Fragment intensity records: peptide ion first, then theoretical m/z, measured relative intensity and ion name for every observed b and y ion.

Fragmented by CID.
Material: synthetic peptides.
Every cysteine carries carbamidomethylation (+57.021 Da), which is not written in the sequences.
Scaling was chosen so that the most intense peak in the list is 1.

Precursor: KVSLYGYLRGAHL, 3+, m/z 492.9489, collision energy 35
674.87 ... 1.00 [y12++]
625.34 ... 0.66 [y11++]
673.37 ... 0.40 [b12++]
443.75 ... 0.16 [y8++]
525.28 ... 0.15 [y9++]
604.84 ... 0.13 [b11++]
666.40 ... 0.08 [y6]
886.49 ... 0.04 [y8]
269.16 ... 0.04 [y2]
581.82 ... 0.04 [y10++]
228.17 ... 0.02 [b2]
591.35 ... 0.02 [b5]
553.32 ... 0.02 [y5]
397.22 ... 0.02 [y4]
1049.55 ... 0.02 [y9]
428.29 ... 0.02 [b4]
829.47 ... 0.01 [y7]
540.81 ... 0.01 [b9++]
462.76 ... 0.01 [b8++]
1080.62 ... 0.01 [b9]
648.37 ... 0.01 [b6]
415.24 ... 0.01 [y7++]
340.20 ... 0.01 [y3]
333.71 ... 0.01 [y6++]
811.43 ... 0.01 [b7]
277.16 ... 0.01 [y5++]
315.20 ... 0.01 [b3]
1208.68 ... 0.01 [b11]
199.11 ... 0.01 [y4++]
1162.64 ... 0.01 [y10]
924.52 ... 0.01 [b8]
296.18 ... 0.01 [b5++]

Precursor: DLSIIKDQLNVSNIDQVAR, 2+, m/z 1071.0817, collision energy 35
902.47 ... 1.00 [y8]
1471.75 ... 0.95 [y13]
1115.58 ... 0.75 [y10]
1356.72 ... 0.47 [y12]
1599.84 ... 0.47 [y14]
1228.66 ... 0.40 [y11]
856.97 ... 0.40 [y15++]
473.28 ... 0.38 [y4]
1001.54 ... 0.31 [y9]
1668.88 ... 0.31 [b15]
957.03 ... 0.30 [y17++]
785.44 ... 0.29 [b7]
913.50 ... 0.26 [b8]
913.51 ... 0.26 [y16++]
1239.69 ... 0.24 [b11]
800.43 ... 0.23 [y14++]
815.44 ... 0.23 [y7]
588.31 ... 0.20 [y5]
1026.58 ... 0.20 [b9]
1712.93 ... 0.16 [y15]
1553.85 ... 0.12 [b14]
701.39 ... 0.11 [y6]
542.32 ... 0.09 [b5]
429.23 ... 0.08 [b4]
1140.63 ... 0.07 [b10]
1967.04 ... 0.06 [b18]
948.51 ... 0.06 [b17++]
1326.73 ... 0.06 [b12]
1440.77 ... 0.05 [b13]
1896.01 ... 0.04 [b17]
670.41 ... 0.04 [b6]
345.22 ... 0.03 [y3]
1796.94 ... 0.02 [b16]
898.97 ... 0.02 [b16++]
316.15 ... 0.02 [b3]
1826.01 ... 0.01 [y16]
558.29 ... 0.01 [y10++]
663.87 ... 0.01 [b12++]
834.94 ... 0.01 [b15++]
736.38 ... 0.01 [y13++]
620.35 ... 0.01 [b11++]
1913.05 ... 0.01 [y17]
501.27 ... 0.01 [y9++]

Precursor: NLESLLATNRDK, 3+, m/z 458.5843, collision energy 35
573.81 ... 1.00 [y10++]
509.29 ... 0.15 [y9++]
228.13 ... 0.08 [b2]
630.35 ... 0.06 [y11++]
409.23 ... 0.04 [y7++]
352.69 ... 0.03 [y6++]
557.29 ... 0.02 [b5]
357.18 ... 0.01 [b3]
465.77 ... 0.01 [y8++]
317.17 ... 0.01 [y5++]
614.32 ... 0.01 [b11++]
670.38 ... 0.01 [b6]
633.33 ... 0.01 [y5]
704.37 ... 0.01 [y6]
147.11 ... 0.01 [y1]
266.65 ... 0.01 [y4++]
741.41 ... 0.01 [b7]
418.24 ... 0.01 [y3]
262.14 ... 0.01 [y2]
817.45 ... 0.01 [y7]

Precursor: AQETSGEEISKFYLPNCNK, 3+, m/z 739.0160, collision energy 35
1008.47 ... 1.00 [y17++]
943.95 ... 0.33 [y16++]
632.28 ... 0.32 [y5]
893.43 ... 0.17 [y15++]
849.91 ... 0.14 [y14++]
908.43 ... 0.07 [y7]
792.38 ... 0.06 [b14++]
654.31 ... 0.05 [b12++]
745.37 ... 0.04 [y6]
1032.45 ... 0.03 [b10]
945.42 ... 0.03 [b9]
692.36 ... 0.03 [y11++]
329.15 ... 0.03 [b3]
1055.50 ... 0.03 [y8]
703.29 ... 0.03 [b7]
756.88 ... 0.02 [y12++]
635.82 ... 0.02 [y10++]
316.64 ... 0.02 [y5++]
373.19 ... 0.02 [y6++]
592.30 ... 0.02 [y9++]
535.23 ... 0.02 [y4]
1160.54 ... 0.02 [b11]
832.33 ... 0.01 [b8]
430.19 ... 0.01 [b4]
517.23 ... 0.01 [b5]
977.95 ... 0.01 [b17++]
574.25 ... 0.01 [b6]
261.16 ... 0.01 [y2]
580.78 ... 0.01 [b11++]
1307.61 ... 0.01 [b12]
421.19 ... 0.01 [y3]
821.40 ... 0.01 [y13++]
1034.97 ... 0.01 [b18++]
528.25 ... 0.01 [y8++]
1583.76 ... 0.01 [b14]
1470.67 ... 0.01 [b13]
1072.50 ... 0.01 [y18++]
897.93 ... 0.01 [b16++]
268.12 ... 0.01 [y4++]
211.10 ... 0.01 [y3++]
1270.62 ... 0.01 [y10]
1183.59 ... 0.01 [y9]

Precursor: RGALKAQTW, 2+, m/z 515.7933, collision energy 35
725.44 ... 1.00 [b7]
306.14 ... 0.70 [y2]
413.75 ... 0.59 [b8++]
398.25 ... 0.56 [b4]
526.35 ... 0.56 [b5]
597.38 ... 0.31 [b6]
505.24 ... 0.20 [y4]
205.10 ... 0.17 [y1]
826.49 ... 0.10 [b8]
633.34 ... 0.10 [y5]
363.22 ... 0.08 [b7++]
874.48 ... 0.07 [y8]
434.20 ... 0.06 [y3]
285.17 ... 0.06 [b3]
299.20 ... 0.03 [b6++]
746.42 ... 0.02 [y6]
214.13 ... 0.01 [b2]
409.23 ... 0.01 [y7++]
317.17 ... 0.01 [y5++]
373.71 ... 0.01 [y6++]

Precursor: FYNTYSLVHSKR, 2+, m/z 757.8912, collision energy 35
826.49 ... 1.00 [y7]
527.30 ... 0.73 [y4]
989.55 ... 0.64 [y8]
602.83 ... 0.58 [y10++]
626.37 ... 0.50 [y5]
739.46 ... 0.46 [y6]
1090.60 ... 0.30 [y9]
684.36 ... 0.28 [y11++]
1204.64 ... 0.25 [y10]
390.25 ... 0.21 [y3]
1125.54 ... 0.16 [b9]
1340.66 ... 0.15 [b11]
689.29 ... 0.12 [b5]
545.80 ... 0.11 [y9++]
526.23 ... 0.10 [b4]
311.14 ... 0.09 [b2]
425.18 ... 0.07 [b3]
1212.57 ... 0.06 [b10]
495.28 ... 0.05 [y8++]
303.21 ... 0.04 [y2]
988.48 ... 0.03 [b8]
889.41 ... 0.03 [b7]
413.75 ... 0.02 [y7++]
776.33 ... 0.01 [b6]
1367.71 ... 0.01 [y11]
370.23 ... 0.01 [y6++]
563.27 ... 0.01 [b9++]

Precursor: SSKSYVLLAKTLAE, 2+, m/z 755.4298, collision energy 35
632.36 ... 1.00 [y6]
878.50 ... 0.79 [b8]
949.54 ... 0.72 [b9]
858.53 ... 0.69 [y8]
681.90 ... 0.60 [b13++]
561.32 ... 0.54 [y5]
646.38 ... 0.51 [b12++]
652.33 ... 0.47 [b6]
745.45 ... 0.41 [y7]
957.60 ... 0.39 [y9]
668.40 ... 0.34 [y12++]
765.41 ... 0.32 [b7]
1207.69 ... 0.28 [y11]
1077.63 ... 0.19 [b10]
1120.66 ... 0.19 [y10]
1291.76 ... 0.15 [b12]
589.84 ... 0.14 [b11++]
553.26 ... 0.13 [b5]
1178.68 ... 0.12 [b11]
390.20 ... 0.07 [b4]
433.23 ... 0.07 [y4]
1362.80 ... 0.06 [b13]
303.17 ... 0.05 [b3]
332.18 ... 0.04 [y3]
219.10 ... 0.04 [y2]
479.30 ... 0.02 [y9++]
604.35 ... 0.01 [y11++]
539.32 ... 0.01 [b10++]
475.27 ... 0.01 [b9++]
1335.79 ... 0.01 [y12]
383.21 ... 0.01 [b7++]
373.23 ... 0.01 [y7++]

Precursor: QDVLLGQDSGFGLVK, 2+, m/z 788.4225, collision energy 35
1007.52 ... 1.00 [y10]
1120.60 ... 0.38 [y11]
822.44 ... 0.19 [y8]
1233.68 ... 0.18 [y12]
569.33 ... 0.17 [b5]
950.49 ... 0.13 [y9]
343.16 ... 0.12 [b3]
707.41 ... 0.12 [y7]
456.25 ... 0.10 [b4]
416.29 ... 0.07 [y4]
620.38 ... 0.07 [y6]
1429.73 ... 0.06 [b14]
869.44 ... 0.06 [b8]
754.41 ... 0.05 [b7]
617.35 ... 0.05 [y12++]
724.39 ... 0.05 [y14++]
1160.56 ... 0.05 [b11]
626.35 ... 0.04 [b6]
1332.75 ... 0.04 [y13]
560.80 ... 0.04 [y11++]
1330.66 ... 0.03 [b13]
563.36 ... 0.03 [y5]
666.88 ... 0.02 [y13++]
244.09 ... 0.02 [b2]
246.18 ... 0.02 [y2]
956.47 ... 0.02 [b9]
1447.78 ... 0.02 [y14]
1013.49 ... 0.01 [b10]
1217.58 ... 0.01 [b12]
359.27 ... 0.01 [y3]
504.26 ... 0.01 [y10++]
475.75 ... 0.01 [y9++]

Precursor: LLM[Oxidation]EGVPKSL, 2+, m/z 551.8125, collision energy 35
486.27 ... 1.00 [b9++]
444.28 ... 0.93 [y4]
876.45 ... 0.81 [y8]
659.34 ... 0.65 [b6]
543.35 ... 0.53 [y5]
438.73 ... 0.40 [y8++]
495.27 ... 0.28 [y9++]
227.18 ... 0.23 [b2]
729.41 ... 0.18 [y7]
971.52 ... 0.16 [b9]
884.49 ... 0.16 [b8]
600.37 ... 0.15 [y6]
503.25 ... 0.14 [b4]
442.75 ... 0.12 [b8++]
219.13 ... 0.12 [y2]
374.21 ... 0.10 [b3]
347.23 ... 0.05 [y3]
989.53 ... 0.05 [y9]
756.40 ... 0.03 [b7]
560.27 ... 0.03 [b5]
365.21 ... 0.01 [y7++]
272.18 ... 0.01 [y5++]

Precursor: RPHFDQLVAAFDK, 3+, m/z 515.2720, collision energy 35
447.73 ... 1.00 [b7++]
551.28 ... 0.72 [y5]
497.27 ... 0.69 [b8++]
391.19 ... 0.65 [b6++]
391.22 ... 0.65 [b3]
650.35 ... 0.65 [y6]
645.83 ... 0.64 [y11++]
254.16 ... 0.32 [b2]
327.16 ... 0.22 [b5++]
480.25 ... 0.19 [y4]
763.43 ... 0.16 [y7]
781.37 ... 0.14 [b6]
532.79 ... 0.13 [b9++]
894.46 ... 0.12 [b7]
568.30 ... 0.11 [b10++]
653.32 ... 0.08 [b5]
891.49 ... 0.08 [y8]
503.76 ... 0.08 [y9++]
409.21 ... 0.07 [y3]
699.35 ... 0.07 [b12++]
325.68 ... 0.06 [y6++]
577.30 ... 0.04 [y10++]
382.22 ... 0.04 [y7++]
1006.52 ... 0.03 [y9]
269.65 ... 0.02 [b4++]
262.14 ... 0.02 [y2]
538.29 ... 0.02 [b4]
694.35 ... 0.01 [y12++]
196.11 ... 0.01 [b3++]
1153.59 ... 0.01 [y10]
276.14 ... 0.01 [y5++]
147.11 ... 0.01 [y1]
205.11 ... 0.01 [y3++]
1135.60 ... 0.01 [b10]